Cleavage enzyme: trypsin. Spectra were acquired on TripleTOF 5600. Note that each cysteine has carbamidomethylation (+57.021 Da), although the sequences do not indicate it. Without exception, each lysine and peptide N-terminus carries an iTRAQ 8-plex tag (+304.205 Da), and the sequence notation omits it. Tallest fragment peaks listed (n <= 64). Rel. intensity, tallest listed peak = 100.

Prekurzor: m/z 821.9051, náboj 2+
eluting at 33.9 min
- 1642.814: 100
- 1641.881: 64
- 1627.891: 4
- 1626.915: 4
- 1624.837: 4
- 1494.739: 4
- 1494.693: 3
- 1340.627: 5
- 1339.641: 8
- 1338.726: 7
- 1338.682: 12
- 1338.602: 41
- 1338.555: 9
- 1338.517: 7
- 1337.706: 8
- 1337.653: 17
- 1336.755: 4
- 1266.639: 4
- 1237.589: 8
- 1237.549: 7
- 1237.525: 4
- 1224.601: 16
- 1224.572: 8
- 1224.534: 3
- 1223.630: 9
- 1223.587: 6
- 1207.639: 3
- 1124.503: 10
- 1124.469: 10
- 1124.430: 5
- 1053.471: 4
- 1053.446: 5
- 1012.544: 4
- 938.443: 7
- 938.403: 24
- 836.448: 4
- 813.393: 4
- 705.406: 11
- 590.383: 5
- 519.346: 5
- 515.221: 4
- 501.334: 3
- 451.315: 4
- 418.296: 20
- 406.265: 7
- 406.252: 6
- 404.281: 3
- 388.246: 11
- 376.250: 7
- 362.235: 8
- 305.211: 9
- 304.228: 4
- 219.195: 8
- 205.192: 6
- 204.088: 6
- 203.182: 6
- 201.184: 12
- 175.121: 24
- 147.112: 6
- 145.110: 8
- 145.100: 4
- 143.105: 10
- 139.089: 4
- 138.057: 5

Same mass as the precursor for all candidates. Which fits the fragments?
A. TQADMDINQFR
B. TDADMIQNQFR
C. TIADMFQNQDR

C

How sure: 0.99
Fragment annotation: 175.121 [y1+], 305.211 [tag ion], 406.265 [b1+], 501.334 [b2-H2O+], 515.221 [y4-NH3+], 519.346 [b2+], 590.383 [b3+], 705.406 [b4+], 813.393 [prec-NH3++], 836.448 [b5+], 938.403 [y7+], 1053.446 [y8+], 1124.469 [y9+], 1237.549 [y10+], 1642.814 [prec+]